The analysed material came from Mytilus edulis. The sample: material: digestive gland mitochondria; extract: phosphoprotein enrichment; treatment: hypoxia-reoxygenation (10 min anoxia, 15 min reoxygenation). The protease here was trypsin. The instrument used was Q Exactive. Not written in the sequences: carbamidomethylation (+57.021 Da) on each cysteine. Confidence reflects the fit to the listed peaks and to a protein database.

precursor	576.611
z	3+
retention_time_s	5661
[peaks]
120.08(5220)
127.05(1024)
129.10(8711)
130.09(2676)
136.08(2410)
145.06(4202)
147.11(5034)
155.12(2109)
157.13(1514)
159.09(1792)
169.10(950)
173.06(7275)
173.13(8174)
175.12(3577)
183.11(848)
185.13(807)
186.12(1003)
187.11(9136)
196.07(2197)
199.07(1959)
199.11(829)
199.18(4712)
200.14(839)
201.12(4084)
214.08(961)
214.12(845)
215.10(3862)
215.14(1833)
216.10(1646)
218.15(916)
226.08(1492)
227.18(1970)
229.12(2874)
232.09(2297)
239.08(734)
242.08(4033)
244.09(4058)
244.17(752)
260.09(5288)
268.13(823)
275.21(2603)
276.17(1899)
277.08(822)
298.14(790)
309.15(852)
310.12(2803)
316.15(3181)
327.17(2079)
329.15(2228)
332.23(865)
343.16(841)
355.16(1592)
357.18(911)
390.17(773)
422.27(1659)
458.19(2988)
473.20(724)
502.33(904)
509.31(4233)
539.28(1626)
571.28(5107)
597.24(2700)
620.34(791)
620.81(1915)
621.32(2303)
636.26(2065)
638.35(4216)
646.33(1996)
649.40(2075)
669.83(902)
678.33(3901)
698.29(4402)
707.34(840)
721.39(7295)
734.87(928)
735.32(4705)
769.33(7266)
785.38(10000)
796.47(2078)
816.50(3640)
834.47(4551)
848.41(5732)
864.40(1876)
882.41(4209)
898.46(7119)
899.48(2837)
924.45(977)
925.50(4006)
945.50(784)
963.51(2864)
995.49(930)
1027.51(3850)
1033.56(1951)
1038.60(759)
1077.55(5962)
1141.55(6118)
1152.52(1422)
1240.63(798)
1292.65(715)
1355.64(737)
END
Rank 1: DGSIDVNEIM[Oxidation]ESFKK [near certain]
Formula: C73H118N18O28S
Explained intensity: 50%
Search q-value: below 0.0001
Protein's organism: Mytilus edulis
Neutral mass: 1726.811 Da
Residues the ladder does not order: D1-G2
Fragment annotation:
immonium F	120.08
y1-H2O+	129.10
y1-NH3+	130.09
a2+	145.06
y1+	147.11
b2+	173.06
a3+	232.09
b3-H2O+	242.08
b3+	260.09
y2+	275.21
SID-H2O internal	298.14
SID internal	316.15
DVN internal	329.15
VNE internal	343.16
b4-H2O+	355.16
NEI internal	357.18
EIM[Oxidation] internal	390.17
y3+	422.27
DVNE internal	458.19
y4+	509.31
y9-CH4SO++	539.28
y9++	571.28
y5-H2O+	620.34
y10++	620.81
y5-NH3+	621.32
y5+	638.35
y11++	678.33
y6-CH4SO+	721.39
y12++	734.87
y6+	785.38
y7-CH4SO+	834.47
p++	864.40
y7+	898.46
y8-CH4SO+	963.51
y8+	1027.51
y9-CH4SO+	1077.55
y9+	1141.55
y10+	1240.63
y11+	1355.64